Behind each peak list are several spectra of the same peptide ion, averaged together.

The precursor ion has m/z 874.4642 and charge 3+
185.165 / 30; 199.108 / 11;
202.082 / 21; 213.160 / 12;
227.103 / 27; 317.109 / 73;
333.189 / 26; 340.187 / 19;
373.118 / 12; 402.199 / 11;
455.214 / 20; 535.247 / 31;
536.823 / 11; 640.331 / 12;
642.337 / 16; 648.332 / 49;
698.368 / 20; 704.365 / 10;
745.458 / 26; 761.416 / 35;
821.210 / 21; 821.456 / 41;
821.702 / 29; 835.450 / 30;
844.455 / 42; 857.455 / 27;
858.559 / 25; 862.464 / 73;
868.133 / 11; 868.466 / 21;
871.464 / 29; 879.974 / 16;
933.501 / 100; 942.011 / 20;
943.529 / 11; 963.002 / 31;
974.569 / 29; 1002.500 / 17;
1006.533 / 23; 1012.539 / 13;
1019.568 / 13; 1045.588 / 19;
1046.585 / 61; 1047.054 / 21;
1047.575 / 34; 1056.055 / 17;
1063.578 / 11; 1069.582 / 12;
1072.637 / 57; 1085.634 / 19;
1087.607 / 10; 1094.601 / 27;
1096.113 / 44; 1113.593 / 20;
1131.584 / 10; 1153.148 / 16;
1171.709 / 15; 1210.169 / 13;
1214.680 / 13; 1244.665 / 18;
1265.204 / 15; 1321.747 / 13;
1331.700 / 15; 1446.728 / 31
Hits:
1. SN(deam)DITALRPYLSDKLATLLSDASR, 90%
Modifications: deamidation on N2 | Calculated monoisotopic mass: 2620.3708 Da | Matched intensity: 37% | Backbone bonds with an ion: 10 of 23
Identified fragments:
933.501,y9
862.464,y8
1046.585,y10
648.332,y6
1096.113,y20++
844.455,y8-H2O
761.416,y7
1047.575,y10 iso1
535.247,y5
871.464,b16-H2O++
333.189,y3
868.466,precursor-H2O+++
1045.588,y19++
1210.169,y22++
704.365,internal PYLSDK

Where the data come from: Organism of origin: Escherichia coli. Frag. method: HCD.